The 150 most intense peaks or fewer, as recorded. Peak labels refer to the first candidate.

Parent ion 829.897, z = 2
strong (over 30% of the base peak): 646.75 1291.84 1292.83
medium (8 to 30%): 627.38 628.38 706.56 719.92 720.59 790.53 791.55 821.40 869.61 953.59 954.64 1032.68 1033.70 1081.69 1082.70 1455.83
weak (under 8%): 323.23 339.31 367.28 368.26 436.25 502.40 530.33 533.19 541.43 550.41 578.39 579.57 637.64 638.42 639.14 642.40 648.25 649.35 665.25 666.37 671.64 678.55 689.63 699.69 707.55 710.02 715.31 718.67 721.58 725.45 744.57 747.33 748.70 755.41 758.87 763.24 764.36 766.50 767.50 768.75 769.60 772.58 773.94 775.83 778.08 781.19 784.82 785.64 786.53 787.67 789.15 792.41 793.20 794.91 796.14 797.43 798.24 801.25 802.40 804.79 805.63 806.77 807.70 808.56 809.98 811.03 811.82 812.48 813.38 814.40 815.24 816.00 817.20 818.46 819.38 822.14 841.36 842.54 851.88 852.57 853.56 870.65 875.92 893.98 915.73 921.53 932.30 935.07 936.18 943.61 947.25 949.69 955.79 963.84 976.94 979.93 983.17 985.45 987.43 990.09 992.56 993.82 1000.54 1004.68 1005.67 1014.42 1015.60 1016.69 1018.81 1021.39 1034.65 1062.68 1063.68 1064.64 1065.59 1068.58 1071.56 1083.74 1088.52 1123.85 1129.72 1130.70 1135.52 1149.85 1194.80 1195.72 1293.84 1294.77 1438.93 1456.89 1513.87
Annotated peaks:
| m/z | ion |
|---|---|
| 367.28 | y3+ +YGK |
| 627.38 | y5+ +PY |
| 790.53 | y6+ +Y |
| 953.59 | y7+ +Y |
| 1081.69 | y8+ +Q |
| 1194.80 | y9+ +L |
| 1291.84 | y10+ +P |
| 646.75 | y10++ |
| 719.92 | y11++ +F |
| 748.70 | y12++ +G |
| 368.26 | b3+ +YGF |
| 578.39 | b5+ +PL |
| 706.56 | b6+ +Q |
| 869.61 | b7+ +Y |
| 1032.68 | b8+ +Y |
| 1455.83 | b11+ +PYY |
| 772.58 | y6-H2O+ |
| 1064.64 | y8-NH3+ |
| 689.63 | b6-NH3+ |
| 852.57 | b7-NH3+ |
| 1015.60 | b8-NH3+ |
| 1004.68 | a8+ |
| 579.57 | b5+ isotope |
| 628.38 | y5+ isotope |
| 707.55 | b6+ isotope |
| 791.55 | y6+ isotope |
| 853.56 | b7-NH3+ isotope |
| 870.65 | b7+ isotope |
| 954.64 | y7+ isotope |
| 1016.69 | b8-NH3+ isotope |
| 1033.70 | b8+ isotope |
| 1065.59 | y8-NH3+ isotope |
| 1082.70 | y8+ isotope |
| 1456.89 | b11+ isotope |
Plausible peptides:
1) YGFPLQYYPYYGK, 99%
Molecular formula: C85H107N15O20 | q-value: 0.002 | Source protein: Sodium/potassium-transporting ATPase subunit beta-1 (Atp1b1, P14094) | Position in protein: 237-249 | Protein's organism: Mus musculus | Order not fixed by the main ion series: P9-Y10, G12-K13

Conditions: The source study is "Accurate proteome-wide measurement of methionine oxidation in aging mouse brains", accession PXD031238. Derived from Mus musculus. Sample details: strain: C57BL/6; material: brain cortex. Cleaved with trypsin. Fragmentation was carried out by CID, with Orbitrap Fusion Lumos as the instrument. Fragment masses are of low resolution, good to about 0.5 m/z.